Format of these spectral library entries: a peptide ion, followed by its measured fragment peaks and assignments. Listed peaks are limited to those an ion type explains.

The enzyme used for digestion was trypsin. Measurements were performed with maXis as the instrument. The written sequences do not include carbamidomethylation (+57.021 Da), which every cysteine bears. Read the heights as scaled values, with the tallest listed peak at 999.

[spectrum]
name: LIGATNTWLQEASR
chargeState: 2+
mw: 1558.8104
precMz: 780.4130
#M/Z	Relative intensity	ion
703.371	999	y6
590.285	869	y5
990.504	720	y8
462.232	615	y4
1333.656	499	y12
889.450	477	y7
771.911	422	precursor-NH3++
667.329	376	y12++
658.328	248	y12-H2O++
1205.575	229	y10
724.373	202	y13++ isotope
1104.526	196	y9
262.147	189	y2
771.401	168	precursor-H2O++
573.261	149	y5-NH3
603.294	143	y10++
970.531	139	b9
594.792	133	y10-NH3++
552.311	131	b6-H2O
723.871	118	y13++
287.131	117	internal ATN
355.238	112	b4
671.360	112	b7
1281.661	111	b12-NH3
643.371	91	a7
1227.630	91	b11
438.263	90	b5-H2O
594.299	89	y10-H2O++
1086.539	86	y9-H2O
952.527	81	b9-H2O
284.196	71	b3
Reliability: 99%